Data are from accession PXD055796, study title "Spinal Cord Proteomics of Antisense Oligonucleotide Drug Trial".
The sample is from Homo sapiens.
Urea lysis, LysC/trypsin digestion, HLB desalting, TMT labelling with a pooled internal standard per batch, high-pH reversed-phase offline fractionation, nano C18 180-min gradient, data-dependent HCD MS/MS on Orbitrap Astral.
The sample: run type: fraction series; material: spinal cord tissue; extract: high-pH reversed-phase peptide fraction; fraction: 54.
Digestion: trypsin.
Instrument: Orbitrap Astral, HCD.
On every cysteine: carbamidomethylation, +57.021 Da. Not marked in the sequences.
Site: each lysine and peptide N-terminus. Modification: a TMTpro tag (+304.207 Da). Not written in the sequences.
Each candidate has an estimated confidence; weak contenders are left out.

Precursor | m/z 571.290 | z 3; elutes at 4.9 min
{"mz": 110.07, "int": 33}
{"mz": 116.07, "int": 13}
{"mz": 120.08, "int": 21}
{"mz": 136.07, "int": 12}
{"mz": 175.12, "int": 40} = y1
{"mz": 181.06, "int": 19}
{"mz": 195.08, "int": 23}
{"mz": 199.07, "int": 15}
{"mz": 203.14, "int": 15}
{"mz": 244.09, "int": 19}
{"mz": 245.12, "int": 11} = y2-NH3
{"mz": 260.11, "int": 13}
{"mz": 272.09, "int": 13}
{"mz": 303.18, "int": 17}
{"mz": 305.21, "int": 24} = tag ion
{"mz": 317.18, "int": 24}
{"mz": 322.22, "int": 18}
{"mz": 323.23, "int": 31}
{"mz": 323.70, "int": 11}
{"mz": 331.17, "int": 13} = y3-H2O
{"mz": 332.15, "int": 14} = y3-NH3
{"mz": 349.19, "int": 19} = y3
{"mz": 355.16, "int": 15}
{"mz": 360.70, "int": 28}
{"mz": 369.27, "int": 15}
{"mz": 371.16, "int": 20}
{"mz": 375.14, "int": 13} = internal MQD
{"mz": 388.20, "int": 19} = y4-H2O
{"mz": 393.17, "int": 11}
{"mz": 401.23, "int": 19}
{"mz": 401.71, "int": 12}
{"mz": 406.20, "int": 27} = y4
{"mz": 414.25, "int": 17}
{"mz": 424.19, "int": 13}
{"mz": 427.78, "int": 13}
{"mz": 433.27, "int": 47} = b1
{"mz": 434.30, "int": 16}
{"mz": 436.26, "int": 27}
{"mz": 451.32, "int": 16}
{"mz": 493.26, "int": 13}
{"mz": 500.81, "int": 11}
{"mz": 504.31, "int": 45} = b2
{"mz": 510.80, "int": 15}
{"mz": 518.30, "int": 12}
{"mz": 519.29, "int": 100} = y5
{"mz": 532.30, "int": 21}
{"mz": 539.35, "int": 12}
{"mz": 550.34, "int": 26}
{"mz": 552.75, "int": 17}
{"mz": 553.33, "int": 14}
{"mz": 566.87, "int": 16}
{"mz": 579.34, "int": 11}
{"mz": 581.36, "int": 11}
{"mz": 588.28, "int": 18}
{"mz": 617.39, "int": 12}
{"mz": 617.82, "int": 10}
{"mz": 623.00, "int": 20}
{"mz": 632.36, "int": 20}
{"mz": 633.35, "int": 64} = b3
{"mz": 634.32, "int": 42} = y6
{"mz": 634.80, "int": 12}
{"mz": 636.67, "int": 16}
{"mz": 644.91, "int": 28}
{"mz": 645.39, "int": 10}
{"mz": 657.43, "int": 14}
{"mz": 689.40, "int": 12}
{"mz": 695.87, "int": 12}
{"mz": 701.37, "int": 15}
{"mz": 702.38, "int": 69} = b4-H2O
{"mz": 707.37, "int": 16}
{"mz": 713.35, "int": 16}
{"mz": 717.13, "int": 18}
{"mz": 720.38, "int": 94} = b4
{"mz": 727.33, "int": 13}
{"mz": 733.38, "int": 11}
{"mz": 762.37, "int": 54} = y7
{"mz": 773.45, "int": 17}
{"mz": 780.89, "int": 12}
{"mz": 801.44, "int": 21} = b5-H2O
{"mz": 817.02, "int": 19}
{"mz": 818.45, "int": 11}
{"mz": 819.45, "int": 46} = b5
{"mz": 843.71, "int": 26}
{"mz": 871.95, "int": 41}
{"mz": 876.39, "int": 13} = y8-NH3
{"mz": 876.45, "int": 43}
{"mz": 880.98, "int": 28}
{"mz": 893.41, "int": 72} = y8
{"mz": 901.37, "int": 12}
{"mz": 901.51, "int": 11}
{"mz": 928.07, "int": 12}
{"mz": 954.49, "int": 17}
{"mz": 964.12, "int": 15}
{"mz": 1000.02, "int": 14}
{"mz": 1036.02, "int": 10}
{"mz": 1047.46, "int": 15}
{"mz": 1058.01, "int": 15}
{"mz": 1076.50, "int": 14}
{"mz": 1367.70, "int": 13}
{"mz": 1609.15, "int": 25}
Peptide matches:
  QAESVMQDLGSSR - 0.99
PTMs: only the fixed ones
Elemental formula: C63[13C]7H119N19[15N]2O26S
Explained intensity: 39%
Bonds covered: 11 of 12
Neutral mass: 1710.848 Da